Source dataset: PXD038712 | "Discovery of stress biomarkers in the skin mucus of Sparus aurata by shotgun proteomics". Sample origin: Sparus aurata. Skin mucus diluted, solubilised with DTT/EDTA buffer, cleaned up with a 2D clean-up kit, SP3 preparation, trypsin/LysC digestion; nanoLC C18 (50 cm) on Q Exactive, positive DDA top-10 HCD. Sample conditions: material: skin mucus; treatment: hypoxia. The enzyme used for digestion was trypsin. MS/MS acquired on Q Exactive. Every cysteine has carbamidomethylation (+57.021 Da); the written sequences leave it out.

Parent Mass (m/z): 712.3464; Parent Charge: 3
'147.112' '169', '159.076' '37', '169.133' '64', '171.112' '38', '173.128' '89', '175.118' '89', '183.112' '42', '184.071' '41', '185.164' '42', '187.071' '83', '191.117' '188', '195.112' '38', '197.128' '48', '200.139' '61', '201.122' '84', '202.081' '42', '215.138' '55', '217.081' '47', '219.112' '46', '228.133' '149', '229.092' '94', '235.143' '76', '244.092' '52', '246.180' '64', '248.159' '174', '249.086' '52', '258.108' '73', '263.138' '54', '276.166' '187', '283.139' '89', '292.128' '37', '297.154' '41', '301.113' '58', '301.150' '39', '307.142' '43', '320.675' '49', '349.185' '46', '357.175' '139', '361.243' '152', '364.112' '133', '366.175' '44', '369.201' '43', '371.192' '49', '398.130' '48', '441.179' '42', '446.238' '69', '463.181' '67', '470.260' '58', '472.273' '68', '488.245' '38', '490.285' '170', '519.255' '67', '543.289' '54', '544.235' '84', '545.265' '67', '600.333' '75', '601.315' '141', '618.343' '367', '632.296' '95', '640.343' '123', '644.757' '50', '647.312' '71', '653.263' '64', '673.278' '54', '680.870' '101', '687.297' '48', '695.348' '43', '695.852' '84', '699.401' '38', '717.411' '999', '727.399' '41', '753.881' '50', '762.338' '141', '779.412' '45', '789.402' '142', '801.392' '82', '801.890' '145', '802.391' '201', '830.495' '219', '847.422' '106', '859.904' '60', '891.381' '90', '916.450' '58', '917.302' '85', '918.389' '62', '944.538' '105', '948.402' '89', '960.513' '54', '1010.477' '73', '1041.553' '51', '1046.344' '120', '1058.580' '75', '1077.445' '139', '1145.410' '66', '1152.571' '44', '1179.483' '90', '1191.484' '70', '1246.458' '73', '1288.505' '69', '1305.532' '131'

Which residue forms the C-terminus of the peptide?
Lysine, symbol K.

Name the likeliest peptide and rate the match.
AFKGDQDEGENNIVQELTK
P(correct): 0.99

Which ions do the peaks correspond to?
147.112 y1+ | 248.159 y2+ | 361.243 y3+ | 490.285 y4+ | 618.343 y5+ | 717.411 y6+ | 830.495 y7+ | 944.538 y8+ | 1058.580 y9+ | 219.112 b2+ | 519.255 b5+ | 647.312 b6+ | 762.338 b7+ | 891.381 b8+ | 948.402 b9+ | 1077.445 b10+ | 1191.484 b11+ | 1305.532 b12+ | 653.263 b12++ | 472.273 y4-H2O+ | 600.333 y5-H2O+ | 601.315 y5-NH3+ | 699.401 y6-H2O+ | 1041.553 y9-NH3+ | 1288.505 b12-NH3+ | 644.757 b12-NH3++ | 191.117 a2+ | 159.076 internal EG-CO | 187.071 internal EG | 197.128 internal LT-H2O | 200.139 internal NI-CO | 215.138 internal LT | 228.133 internal NI | 229.092 internal NN | 244.092 internal DQ | 258.108 internal QE | 301.113 internal GDQ | 301.150 internal KGD | 357.175 internal VQE | 371.192 internal QEL | 470.260 internal IVQE

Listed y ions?
y1, y2, y3, y4, y5, y6, y7, y8 and y9.

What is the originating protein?
ArfGAP with SH3 domain, ankyrin repeat and PH domain 2b (asap2b, A0A671VZ50), residues 403 to 421.